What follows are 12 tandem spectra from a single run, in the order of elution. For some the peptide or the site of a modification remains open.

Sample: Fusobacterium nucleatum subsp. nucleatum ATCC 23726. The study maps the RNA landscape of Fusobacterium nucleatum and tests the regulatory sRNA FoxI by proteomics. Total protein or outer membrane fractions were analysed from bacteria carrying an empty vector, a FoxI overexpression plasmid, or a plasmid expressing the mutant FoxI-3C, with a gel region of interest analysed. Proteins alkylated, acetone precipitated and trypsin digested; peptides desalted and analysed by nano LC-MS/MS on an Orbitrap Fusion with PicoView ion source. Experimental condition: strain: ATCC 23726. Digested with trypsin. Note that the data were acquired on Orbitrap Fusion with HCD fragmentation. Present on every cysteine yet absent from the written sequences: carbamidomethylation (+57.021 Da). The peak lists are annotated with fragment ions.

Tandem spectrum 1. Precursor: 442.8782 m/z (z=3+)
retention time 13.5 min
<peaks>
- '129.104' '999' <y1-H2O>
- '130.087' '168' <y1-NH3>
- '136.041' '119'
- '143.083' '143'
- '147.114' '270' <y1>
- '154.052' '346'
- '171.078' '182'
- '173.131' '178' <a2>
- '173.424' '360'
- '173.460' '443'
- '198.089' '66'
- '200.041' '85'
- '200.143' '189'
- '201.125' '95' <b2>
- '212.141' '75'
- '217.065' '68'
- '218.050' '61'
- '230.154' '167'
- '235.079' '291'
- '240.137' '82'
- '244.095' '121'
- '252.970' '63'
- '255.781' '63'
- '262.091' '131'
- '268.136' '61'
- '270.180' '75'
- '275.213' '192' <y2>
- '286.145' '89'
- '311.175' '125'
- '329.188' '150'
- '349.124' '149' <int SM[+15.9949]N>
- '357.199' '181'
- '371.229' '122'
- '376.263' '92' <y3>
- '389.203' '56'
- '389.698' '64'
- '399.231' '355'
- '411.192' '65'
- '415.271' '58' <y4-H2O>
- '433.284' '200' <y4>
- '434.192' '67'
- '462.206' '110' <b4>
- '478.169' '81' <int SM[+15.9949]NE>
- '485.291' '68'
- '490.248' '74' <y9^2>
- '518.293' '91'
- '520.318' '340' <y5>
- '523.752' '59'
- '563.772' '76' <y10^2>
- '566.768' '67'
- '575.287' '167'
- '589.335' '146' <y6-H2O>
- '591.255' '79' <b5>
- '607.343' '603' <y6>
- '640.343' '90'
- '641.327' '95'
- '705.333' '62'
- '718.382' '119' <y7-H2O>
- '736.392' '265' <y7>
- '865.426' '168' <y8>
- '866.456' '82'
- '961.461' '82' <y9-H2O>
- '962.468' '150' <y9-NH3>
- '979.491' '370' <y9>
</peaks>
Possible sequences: {"ISM[+15.9949]NEESSGTKK": 0.99}
Monoisotopic mass: 1325.6133 Da; Protein: ATPase AAA-type core domain-containing protein (HMPREF0397_1131, D5RD46)

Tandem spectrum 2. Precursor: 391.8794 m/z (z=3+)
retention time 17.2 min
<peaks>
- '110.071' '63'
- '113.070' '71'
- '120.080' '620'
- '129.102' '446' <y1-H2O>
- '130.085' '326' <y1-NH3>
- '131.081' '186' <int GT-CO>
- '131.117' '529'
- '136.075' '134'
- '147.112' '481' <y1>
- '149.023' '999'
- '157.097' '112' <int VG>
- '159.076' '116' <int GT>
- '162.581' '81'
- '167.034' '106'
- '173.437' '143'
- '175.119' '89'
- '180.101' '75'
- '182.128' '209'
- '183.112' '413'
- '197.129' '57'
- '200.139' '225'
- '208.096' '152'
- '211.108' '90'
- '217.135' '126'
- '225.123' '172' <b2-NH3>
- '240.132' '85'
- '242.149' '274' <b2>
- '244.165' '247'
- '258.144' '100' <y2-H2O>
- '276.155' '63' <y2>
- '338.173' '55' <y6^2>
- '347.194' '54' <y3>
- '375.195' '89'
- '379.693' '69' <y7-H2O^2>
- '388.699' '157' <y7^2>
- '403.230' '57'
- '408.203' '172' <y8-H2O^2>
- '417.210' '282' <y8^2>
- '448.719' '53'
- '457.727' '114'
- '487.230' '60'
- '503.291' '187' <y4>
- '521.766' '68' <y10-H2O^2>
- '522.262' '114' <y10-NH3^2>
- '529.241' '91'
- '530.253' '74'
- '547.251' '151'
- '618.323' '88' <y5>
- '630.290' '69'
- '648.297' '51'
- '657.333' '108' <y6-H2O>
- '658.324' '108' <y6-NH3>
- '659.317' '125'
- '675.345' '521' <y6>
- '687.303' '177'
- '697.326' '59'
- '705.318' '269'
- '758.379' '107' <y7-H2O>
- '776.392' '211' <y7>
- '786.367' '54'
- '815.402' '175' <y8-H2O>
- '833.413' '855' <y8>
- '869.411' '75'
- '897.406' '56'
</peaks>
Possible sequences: {"LQVGTGDRAEK": 0.99}
Monoisotopic mass: 1172.6149 Da; Protein: Peptide chain release factor 1 (prfA, Q8R5W0)

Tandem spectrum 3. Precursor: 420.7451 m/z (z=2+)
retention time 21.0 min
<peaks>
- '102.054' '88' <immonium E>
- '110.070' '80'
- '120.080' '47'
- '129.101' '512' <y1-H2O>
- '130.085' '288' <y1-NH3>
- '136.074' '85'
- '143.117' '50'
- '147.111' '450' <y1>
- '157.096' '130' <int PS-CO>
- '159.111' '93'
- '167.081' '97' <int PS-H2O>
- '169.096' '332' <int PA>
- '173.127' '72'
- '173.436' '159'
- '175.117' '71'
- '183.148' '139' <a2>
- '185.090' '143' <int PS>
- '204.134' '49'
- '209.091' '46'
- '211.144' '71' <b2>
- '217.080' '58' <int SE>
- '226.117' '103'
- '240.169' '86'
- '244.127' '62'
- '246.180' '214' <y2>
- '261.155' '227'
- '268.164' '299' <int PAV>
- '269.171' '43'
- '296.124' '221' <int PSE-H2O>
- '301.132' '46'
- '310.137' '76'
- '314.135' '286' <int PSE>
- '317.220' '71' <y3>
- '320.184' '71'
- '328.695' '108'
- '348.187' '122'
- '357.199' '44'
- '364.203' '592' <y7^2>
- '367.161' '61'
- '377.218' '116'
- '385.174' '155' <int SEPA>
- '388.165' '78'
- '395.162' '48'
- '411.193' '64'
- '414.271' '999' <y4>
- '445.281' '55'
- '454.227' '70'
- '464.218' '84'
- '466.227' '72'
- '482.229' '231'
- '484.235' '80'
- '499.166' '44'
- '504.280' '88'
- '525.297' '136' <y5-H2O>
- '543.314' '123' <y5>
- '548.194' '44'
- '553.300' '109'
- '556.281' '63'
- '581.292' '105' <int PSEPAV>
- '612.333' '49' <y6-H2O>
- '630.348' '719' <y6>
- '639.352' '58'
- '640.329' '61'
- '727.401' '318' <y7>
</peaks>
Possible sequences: {"LPSEPAVK": 0.99}
Monoisotopic mass: 839.4753 Da; Protein: Na+/H+ antiporter family protein (HMPREF0397_1002, D5RCR7)

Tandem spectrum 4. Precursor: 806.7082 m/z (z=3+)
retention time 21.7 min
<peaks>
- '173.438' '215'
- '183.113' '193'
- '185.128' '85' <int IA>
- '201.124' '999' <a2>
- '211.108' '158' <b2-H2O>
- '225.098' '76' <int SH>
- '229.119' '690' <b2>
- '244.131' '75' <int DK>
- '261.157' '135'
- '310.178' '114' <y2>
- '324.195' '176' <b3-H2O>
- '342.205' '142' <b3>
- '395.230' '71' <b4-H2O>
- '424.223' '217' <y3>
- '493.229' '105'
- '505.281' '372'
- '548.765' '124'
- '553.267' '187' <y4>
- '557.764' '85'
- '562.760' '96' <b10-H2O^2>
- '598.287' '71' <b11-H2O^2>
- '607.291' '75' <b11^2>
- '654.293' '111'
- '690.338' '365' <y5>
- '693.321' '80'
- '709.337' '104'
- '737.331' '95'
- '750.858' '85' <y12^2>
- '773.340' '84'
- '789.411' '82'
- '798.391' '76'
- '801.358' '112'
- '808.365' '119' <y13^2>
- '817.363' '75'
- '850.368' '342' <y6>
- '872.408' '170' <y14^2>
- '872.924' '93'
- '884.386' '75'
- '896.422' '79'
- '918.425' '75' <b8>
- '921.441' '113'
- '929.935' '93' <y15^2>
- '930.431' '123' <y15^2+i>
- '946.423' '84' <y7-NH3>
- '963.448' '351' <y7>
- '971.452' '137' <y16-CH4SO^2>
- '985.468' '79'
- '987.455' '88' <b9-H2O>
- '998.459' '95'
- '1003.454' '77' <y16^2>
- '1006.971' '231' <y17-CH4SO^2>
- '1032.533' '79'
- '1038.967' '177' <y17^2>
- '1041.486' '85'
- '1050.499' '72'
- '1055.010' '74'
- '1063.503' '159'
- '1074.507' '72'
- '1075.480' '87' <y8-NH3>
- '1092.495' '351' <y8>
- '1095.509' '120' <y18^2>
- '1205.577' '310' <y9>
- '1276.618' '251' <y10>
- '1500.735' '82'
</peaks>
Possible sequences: {"EVIAM[+15.9949]DKDSHALELCHENYK": 0.99}
Monoisotopic mass: 2417.0991 Da; Protein: Met-10+ like-protein (HMPREF0397_0168, D5RAD3)

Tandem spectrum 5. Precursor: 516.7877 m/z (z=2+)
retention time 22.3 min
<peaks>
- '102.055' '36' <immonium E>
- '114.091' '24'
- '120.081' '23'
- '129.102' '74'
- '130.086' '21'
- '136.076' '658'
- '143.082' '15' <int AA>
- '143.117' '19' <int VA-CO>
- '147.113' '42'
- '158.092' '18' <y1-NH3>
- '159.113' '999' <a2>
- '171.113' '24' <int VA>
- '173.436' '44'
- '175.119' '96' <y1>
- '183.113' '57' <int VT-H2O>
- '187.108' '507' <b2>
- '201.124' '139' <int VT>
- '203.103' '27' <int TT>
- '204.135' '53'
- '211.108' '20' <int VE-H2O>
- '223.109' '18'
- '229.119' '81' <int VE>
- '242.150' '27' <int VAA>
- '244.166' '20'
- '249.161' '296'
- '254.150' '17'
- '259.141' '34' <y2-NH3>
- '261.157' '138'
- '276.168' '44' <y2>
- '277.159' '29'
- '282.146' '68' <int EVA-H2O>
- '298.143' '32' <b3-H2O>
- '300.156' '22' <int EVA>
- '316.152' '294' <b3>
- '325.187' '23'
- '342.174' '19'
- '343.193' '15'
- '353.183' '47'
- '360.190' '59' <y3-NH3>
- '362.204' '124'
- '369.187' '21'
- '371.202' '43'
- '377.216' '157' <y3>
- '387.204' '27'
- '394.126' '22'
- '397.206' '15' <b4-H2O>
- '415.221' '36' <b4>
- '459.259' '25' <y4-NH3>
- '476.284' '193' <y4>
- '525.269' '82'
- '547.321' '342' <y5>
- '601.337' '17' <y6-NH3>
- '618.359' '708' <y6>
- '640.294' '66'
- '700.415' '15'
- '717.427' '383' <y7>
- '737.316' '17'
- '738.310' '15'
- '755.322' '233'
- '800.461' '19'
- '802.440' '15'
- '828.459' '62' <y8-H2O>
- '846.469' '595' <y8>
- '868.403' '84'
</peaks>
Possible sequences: {"SVEVAAVTTR": 0.99}
Monoisotopic mass: 1031.5611 Da; Protein: Efflux transporter, RND family, MFP subunit (HMPREF0397_1743, D5REV8)
Probable second peptide in the scan: YLDDYTGGK (2+, m/z 516.24): 147.113: y1 | 204.135: y2 | 261.157: y3 | 362.204: y4 | 525.269: y5 | 640.294: y6 | 755.322: y7 | 868.403: y8

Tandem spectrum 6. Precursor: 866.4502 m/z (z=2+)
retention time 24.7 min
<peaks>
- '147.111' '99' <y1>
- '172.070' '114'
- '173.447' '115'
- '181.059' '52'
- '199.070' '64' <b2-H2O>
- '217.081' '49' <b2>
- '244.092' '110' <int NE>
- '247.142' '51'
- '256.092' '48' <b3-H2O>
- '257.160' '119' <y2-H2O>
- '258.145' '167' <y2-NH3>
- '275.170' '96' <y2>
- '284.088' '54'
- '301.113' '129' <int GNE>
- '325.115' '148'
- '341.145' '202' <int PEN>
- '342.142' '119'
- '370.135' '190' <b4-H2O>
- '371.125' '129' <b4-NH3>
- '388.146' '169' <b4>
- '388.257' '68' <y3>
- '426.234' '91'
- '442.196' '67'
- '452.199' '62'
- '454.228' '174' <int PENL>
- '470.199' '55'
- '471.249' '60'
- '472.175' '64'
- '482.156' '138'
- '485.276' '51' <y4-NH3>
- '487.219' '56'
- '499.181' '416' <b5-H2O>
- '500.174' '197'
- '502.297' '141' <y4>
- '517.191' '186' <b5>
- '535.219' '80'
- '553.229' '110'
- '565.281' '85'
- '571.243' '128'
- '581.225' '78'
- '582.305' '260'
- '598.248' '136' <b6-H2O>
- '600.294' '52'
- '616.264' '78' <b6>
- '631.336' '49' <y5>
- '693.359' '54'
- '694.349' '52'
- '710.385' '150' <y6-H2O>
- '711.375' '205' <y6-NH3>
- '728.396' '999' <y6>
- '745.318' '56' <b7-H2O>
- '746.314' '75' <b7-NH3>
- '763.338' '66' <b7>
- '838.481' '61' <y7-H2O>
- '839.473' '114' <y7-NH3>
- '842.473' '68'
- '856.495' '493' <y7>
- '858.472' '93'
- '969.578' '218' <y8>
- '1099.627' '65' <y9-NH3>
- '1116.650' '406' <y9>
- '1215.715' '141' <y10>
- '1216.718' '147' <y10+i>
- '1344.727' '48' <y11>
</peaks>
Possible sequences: {"ESGNEVFIKPENLQK": 0.99}
Monoisotopic mass: 1730.8839 Da; Protein: threonine ammonia-lyase (ilvA, D5RDB3)

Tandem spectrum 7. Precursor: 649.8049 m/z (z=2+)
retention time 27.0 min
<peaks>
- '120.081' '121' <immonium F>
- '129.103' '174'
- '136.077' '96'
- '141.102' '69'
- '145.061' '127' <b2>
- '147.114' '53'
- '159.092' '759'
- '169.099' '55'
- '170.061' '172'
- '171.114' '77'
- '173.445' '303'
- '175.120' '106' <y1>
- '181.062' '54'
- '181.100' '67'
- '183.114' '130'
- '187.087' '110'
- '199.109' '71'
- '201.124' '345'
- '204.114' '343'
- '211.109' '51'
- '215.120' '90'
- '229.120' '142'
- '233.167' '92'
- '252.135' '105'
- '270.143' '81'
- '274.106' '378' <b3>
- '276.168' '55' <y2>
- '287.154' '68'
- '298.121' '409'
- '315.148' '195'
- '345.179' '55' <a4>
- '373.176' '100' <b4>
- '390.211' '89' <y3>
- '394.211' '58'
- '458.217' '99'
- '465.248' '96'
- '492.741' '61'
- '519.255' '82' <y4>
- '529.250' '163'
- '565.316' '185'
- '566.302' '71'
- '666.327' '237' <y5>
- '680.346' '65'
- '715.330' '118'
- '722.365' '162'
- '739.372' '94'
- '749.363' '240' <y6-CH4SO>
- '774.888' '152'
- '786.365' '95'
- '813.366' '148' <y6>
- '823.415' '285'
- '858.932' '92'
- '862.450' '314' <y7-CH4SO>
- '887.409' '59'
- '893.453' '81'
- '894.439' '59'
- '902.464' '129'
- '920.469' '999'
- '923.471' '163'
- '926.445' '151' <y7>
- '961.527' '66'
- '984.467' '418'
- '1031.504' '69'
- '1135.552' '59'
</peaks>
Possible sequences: {"SGEVLM[+15.9949]FENTR": 0.99}
Monoisotopic mass: 1297.5973 Da; Protein: Phosphoglycerate kinase (pgk, Q8RFN7)

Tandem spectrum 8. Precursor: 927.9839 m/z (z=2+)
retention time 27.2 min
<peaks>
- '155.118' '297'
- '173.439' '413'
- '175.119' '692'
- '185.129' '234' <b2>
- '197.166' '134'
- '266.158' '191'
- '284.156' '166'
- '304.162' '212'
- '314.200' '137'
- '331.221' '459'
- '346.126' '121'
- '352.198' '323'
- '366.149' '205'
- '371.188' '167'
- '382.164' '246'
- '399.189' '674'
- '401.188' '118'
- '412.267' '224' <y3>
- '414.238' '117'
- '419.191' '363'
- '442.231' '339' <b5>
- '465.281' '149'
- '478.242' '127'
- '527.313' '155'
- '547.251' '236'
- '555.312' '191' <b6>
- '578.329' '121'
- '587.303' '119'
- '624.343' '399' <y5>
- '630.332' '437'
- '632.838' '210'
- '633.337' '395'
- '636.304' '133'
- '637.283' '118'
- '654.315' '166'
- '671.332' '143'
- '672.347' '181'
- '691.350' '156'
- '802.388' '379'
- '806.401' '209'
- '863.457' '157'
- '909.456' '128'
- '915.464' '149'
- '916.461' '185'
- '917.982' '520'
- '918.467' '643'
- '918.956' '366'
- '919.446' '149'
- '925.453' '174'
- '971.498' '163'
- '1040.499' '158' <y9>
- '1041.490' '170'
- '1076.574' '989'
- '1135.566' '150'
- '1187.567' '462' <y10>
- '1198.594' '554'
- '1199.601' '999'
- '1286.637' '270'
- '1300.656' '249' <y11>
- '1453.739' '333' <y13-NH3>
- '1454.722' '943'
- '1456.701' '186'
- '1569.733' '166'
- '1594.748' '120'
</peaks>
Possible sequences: {"IAAEGLIFDEATPDHKK": 0.90}
Monoisotopic mass: 1853.9523 Da; Protein: Elongation factor Ts (tsf, Q8R600)

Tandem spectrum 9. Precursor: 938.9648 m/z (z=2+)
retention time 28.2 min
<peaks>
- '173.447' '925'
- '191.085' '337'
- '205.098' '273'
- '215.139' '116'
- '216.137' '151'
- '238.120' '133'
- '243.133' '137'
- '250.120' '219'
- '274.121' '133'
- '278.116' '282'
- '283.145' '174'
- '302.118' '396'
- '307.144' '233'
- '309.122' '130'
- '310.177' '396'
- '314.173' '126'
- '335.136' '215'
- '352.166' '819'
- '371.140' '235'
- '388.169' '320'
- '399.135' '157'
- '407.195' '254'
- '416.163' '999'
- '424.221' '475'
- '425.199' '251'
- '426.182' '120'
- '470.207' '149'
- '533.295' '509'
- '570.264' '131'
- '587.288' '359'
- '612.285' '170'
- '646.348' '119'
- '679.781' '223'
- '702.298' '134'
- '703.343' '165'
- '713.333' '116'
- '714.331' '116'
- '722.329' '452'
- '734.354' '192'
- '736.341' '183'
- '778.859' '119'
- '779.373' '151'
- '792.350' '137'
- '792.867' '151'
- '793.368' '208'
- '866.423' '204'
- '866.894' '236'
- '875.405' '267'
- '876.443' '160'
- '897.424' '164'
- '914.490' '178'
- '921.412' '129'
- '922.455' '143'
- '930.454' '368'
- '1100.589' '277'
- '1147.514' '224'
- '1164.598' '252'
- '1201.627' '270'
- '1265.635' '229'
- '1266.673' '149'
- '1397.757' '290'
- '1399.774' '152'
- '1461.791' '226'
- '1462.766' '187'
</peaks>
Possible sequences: unidentified

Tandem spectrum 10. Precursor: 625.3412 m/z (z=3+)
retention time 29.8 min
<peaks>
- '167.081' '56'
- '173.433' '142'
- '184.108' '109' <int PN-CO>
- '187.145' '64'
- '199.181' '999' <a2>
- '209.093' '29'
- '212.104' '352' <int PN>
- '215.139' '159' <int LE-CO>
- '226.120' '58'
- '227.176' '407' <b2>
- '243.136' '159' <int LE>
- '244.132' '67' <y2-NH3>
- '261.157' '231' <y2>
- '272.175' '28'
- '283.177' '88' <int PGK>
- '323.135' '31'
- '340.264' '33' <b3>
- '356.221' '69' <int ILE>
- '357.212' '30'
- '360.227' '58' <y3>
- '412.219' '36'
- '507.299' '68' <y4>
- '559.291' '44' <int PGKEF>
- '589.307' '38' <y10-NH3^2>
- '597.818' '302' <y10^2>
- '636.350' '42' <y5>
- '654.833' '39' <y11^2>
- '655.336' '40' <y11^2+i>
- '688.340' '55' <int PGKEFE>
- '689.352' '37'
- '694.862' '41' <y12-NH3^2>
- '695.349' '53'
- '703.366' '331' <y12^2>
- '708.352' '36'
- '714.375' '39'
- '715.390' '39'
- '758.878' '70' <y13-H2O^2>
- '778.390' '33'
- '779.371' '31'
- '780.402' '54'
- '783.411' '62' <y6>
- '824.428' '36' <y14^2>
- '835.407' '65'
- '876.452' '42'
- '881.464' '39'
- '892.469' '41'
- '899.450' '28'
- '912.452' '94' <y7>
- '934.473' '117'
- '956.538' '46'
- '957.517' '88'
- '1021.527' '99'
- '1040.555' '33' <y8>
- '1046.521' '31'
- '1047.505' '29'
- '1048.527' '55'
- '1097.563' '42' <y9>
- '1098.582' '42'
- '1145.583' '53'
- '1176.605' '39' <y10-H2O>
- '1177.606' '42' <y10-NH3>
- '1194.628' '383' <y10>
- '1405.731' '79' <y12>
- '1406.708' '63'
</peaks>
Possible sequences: {"IILEPNPGKEFEFVNK": 0.99}
Monoisotopic mass: 1872.9985 Da; Protein: Elongation factor G (fusA, Q8R602)

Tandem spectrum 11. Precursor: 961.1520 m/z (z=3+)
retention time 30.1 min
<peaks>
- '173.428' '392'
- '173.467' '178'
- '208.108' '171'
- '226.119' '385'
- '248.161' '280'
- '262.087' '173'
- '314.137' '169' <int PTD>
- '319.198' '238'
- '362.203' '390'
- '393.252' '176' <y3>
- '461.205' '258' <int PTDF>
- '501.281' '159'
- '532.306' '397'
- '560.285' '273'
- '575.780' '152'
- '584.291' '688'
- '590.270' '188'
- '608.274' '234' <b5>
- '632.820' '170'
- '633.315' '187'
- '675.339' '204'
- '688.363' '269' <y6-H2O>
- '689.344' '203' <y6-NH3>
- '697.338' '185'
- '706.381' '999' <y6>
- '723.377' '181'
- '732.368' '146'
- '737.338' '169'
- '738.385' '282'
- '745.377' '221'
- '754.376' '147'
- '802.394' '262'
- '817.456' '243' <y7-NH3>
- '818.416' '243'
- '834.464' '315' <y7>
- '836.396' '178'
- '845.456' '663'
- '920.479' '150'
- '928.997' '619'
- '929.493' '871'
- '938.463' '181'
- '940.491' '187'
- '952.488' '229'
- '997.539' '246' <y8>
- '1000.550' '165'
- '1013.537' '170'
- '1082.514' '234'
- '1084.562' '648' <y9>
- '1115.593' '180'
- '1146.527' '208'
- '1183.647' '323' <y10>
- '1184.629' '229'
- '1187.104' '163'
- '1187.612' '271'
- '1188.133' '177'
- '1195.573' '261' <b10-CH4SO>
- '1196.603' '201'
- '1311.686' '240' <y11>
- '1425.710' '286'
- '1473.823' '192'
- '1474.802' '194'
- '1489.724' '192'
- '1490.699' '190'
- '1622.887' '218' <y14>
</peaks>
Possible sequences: {"DSNKYEVYM[+15.9949]LPTLQVSYKPTDFVK": 0.90}
Monoisotopic mass: 2880.4255 Da; Protein: Major outer membrane protein (HMPREF0397_1003, D5RCR8)

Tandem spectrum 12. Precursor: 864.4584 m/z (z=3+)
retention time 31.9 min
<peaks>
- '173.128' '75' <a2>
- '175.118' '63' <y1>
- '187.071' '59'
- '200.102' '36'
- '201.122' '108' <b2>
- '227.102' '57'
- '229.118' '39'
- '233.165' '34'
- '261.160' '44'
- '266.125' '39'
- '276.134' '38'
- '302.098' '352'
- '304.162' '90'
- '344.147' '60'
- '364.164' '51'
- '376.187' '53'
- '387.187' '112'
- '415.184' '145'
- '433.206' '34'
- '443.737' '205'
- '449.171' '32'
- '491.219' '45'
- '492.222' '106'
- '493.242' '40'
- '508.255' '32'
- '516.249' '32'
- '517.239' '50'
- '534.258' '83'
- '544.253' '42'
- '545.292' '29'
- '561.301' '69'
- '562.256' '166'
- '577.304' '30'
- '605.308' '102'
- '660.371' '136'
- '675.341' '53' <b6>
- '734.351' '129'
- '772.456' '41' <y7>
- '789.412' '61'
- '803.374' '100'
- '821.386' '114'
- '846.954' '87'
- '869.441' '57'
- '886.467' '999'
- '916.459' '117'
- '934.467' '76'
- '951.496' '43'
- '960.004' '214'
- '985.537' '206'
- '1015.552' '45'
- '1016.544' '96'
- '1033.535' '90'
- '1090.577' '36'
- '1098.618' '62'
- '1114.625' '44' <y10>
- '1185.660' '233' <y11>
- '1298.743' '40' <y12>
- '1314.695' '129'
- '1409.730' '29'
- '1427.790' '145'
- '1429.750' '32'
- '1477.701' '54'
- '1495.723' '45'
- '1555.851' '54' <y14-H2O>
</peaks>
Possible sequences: {"SLAQFQNTQFQIANLDVKVEAAR": 0.90}
Monoisotopic mass: 2590.3503 Da; Protein: Acyl-CoA dehydrogenase, C-terminal domain protein (bcd2, D5RDU9)
Probable second peptide in the scan: ADDLFIPEHQLESIVPEVKEER (3+, m/z 865.11): 187.071: b2 | 302.098: b3 | 304.162: y2 | 433.206: y3 | 561.301: y4 | 789.412: y6 | 1098.618: y9